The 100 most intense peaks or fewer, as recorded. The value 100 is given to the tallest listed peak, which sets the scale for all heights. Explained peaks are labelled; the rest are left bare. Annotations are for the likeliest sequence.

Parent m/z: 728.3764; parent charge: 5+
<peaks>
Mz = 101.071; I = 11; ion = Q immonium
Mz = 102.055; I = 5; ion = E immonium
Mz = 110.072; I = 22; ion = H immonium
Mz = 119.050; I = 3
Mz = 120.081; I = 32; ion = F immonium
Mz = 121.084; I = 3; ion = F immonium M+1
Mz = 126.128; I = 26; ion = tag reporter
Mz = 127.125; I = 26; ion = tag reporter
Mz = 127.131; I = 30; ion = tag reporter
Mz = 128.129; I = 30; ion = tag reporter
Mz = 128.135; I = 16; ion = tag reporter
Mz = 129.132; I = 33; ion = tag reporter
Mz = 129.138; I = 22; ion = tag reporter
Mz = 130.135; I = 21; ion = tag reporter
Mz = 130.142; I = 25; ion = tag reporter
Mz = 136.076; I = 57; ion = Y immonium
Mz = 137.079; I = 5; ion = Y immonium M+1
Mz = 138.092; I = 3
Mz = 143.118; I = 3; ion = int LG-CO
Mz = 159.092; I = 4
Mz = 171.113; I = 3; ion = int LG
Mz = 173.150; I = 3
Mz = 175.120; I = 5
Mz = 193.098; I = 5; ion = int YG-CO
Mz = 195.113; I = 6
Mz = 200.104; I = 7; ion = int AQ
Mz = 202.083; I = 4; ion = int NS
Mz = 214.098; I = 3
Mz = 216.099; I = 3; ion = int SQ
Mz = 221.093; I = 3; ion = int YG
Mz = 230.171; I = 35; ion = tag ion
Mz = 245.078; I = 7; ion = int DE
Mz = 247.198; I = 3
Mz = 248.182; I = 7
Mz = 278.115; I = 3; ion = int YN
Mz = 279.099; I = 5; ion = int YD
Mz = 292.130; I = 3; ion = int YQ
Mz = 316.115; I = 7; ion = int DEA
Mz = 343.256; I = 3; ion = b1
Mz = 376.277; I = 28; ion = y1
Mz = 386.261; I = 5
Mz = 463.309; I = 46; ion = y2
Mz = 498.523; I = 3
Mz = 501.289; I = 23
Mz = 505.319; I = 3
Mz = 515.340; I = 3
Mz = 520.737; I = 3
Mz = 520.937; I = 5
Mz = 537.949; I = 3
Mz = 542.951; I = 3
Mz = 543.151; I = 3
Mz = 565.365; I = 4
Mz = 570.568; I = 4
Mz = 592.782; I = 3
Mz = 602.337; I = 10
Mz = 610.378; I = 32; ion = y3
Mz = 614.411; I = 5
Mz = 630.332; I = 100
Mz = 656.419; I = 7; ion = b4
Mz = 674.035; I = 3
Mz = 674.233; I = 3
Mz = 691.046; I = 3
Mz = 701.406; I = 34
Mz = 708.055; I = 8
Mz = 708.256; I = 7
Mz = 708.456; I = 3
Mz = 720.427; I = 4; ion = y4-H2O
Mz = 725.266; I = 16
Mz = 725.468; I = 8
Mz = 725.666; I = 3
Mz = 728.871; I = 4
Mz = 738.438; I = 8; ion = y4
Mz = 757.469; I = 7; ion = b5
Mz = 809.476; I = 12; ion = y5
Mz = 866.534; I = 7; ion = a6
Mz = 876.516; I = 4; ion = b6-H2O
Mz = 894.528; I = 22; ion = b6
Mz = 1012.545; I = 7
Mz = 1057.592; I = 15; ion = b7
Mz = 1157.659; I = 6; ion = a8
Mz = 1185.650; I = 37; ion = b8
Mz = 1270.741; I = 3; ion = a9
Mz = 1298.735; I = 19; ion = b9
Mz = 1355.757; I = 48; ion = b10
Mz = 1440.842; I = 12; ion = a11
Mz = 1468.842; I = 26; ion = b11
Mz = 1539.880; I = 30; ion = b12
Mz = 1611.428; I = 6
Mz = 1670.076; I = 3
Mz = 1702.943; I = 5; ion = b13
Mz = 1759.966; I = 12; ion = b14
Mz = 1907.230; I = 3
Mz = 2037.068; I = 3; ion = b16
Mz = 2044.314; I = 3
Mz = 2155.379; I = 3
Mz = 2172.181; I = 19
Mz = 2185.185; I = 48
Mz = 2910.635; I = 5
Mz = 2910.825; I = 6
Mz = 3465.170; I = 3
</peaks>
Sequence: (+229.16)-LLAETHYQLGLAYGYNSQYDEAVAQFSK(+229.16)
Estimated confidence: confident, 99%
Runners-up: -
Mods: a TMT 6/10/11-plex tag on the N-terminus and a TMT 6/10/11-plex tag on K28
Intensity explained: 67%
Cleavages seen: 18 of 27
Protein: Nuclear autoantigenic sperm protein (NASP, P49321)
Protein positions: 582-609
Species: Homo sapiens
Precursor neutral mass: 3636.846 Da

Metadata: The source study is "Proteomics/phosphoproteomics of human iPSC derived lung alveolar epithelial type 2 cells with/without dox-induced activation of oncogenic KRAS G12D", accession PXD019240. This one is from Homo sapiens. Conditions of this sample: strain: iPSC line with NKX2-1 GFP and SFTPC tdTomato reporters; material: iPSC-derived alveolar epithelial type 2 cells; genotype: doxycycline-inducible KRAS G12D in AAVS1; extract: whole proteome; tmt mix: doxycycline vs vehicle. The peptides come from proteins digested with trypsin. Spectra from Q Exactive HF-X. The peak lists were processed by MaxQuant, which moves fragments of known charge to their 1+ m/z.